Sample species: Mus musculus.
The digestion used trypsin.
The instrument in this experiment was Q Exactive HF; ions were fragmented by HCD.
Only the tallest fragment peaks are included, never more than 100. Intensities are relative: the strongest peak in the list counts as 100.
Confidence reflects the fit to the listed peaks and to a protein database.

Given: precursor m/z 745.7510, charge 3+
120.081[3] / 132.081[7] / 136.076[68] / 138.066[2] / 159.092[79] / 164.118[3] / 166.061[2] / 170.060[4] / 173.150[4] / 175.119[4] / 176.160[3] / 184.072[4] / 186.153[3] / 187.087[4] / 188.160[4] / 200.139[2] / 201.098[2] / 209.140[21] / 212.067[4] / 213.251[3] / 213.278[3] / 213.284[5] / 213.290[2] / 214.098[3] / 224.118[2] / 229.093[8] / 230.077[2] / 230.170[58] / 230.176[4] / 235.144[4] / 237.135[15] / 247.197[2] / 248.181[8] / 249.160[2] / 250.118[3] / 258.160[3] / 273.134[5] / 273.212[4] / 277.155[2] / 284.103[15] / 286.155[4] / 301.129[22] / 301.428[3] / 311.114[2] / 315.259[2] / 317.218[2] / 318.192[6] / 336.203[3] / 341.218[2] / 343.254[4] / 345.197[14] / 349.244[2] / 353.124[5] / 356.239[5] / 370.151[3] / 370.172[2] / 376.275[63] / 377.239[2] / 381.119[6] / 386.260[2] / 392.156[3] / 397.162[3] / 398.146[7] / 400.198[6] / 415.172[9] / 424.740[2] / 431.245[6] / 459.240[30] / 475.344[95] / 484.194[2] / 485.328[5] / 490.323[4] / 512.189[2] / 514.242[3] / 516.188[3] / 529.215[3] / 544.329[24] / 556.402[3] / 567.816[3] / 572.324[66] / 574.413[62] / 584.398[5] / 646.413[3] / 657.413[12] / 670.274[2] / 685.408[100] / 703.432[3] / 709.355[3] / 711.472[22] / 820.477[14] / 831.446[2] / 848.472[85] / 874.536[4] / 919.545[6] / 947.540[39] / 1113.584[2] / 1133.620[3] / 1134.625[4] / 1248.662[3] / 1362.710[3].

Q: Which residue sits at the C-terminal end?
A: Lysine (K)

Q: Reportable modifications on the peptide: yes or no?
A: Yes, the peptide bears a TMT 6/10/11-plex tag on the N-terminus and a TMT 6/10/11-plex tag on K14.

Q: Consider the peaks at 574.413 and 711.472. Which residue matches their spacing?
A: Delta = 137.059; match: histidine (H) (residue mass 137.059).

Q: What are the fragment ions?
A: 376.275 y1, 475.344 y2, 574.413 y3, 711.472 y4, 356.239 y4++, 874.536 y5, 345.197 b1, 459.240 b2, 572.324 b3, 685.408 b4, 848.472 b5, 947.540 b6, 1133.620 b7, 556.402 y3-H2O, 831.446 b5-NH3, 431.245 a2, 544.329 a3, 657.413 a4, 820.477 a5, 919.545 a6, 201.098 int NN-CO, 209.140 int HV-CO, 229.093 int NN, 237.135 int HV, 249.160 int LY-CO, 258.160 int VW-CO, 273.134 int WN-CO, 277.155 int LY, 286.155 int VW, 301.129 int WN, 336.203 int HVV, 341.218 int NLL, 392.156 int NNY, 400.198 int VWN, 415.172 int WNN, 514.242 int VWNN, 529.215 int NNYH, 136.076 imm(Y), 159.092 imm(W), 230.170 cleaved tag, 1134.625 b7 isotope

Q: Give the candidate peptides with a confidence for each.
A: [TMT6plex]-DNLLYVWNNYHVVK[TMT6plex]
How sure: 0.99
Alternatives: nothing close

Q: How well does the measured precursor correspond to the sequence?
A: The calculated m/z equals 745.7491; accordingly, the error equals +2.6 ppm.

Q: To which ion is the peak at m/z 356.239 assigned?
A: The identity of the m/z 356.239 peak is y4++: the last 4 residues (HVVK), charge 2+.